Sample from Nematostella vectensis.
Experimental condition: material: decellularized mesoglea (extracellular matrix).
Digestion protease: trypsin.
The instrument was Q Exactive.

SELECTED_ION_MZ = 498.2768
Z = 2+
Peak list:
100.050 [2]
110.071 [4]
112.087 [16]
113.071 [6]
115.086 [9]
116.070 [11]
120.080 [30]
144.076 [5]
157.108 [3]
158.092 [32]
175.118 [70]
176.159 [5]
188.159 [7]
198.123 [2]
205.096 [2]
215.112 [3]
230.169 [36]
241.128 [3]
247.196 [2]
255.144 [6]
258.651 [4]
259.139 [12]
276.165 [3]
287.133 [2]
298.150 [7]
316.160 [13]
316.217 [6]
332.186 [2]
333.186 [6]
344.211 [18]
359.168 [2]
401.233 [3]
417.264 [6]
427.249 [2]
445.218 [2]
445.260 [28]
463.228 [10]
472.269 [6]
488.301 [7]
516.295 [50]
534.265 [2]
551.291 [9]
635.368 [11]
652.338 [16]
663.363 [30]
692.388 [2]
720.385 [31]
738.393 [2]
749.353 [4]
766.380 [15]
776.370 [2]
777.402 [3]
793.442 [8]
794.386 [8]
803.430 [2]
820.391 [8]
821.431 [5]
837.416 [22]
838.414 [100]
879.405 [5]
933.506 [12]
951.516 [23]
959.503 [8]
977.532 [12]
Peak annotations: 112.09 (Imm-R-NH3) | 120.08 (Imm-F) | 157.11 (y1-H2O) | 158.09 (y1-NH3) | 175.12 (y1) | 205.10 (int. FG) | 230.17 (intact tag) | 259.14 (y2-NH3) | 276.17 (y2) | 316.16 (y3-NH3) | 316.22 (a1) | 333.19 (y3) | 344.21 (b1) | 417.26 (a2) | 427.25 (b2-H2O) | 445.26 (b2) | 463.23 (y4-NH3) | 488.30 (a3) | 516.30 (b3) | 534.27 (y5-NH3) | 551.29 (y5) | 635.37 (a4) | 652.34 (y6) | 663.36 (b4) | 692.39 (a5) | 720.39 (b5) | 793.44 (a6) | 821.43 (b6)
Best match: [TMT6plex]-NTAFGTR (firm)
Modifications: a TMT 6/10/11-plex tag on the N-terminus | Formula: C40[13C]4H71N12[15N]O13 | Mass error: -0.8 ppm | Intensity explained: 59% | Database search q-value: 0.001 | Source protein: EGF-like domain-containing protein (NEMVEDRAFT_v1g193237, A7ST24) | Location: 261-267 | Taxon: Nematostella vectensis | Observed mass: 994.539 Da | Order not shown by the fragments: none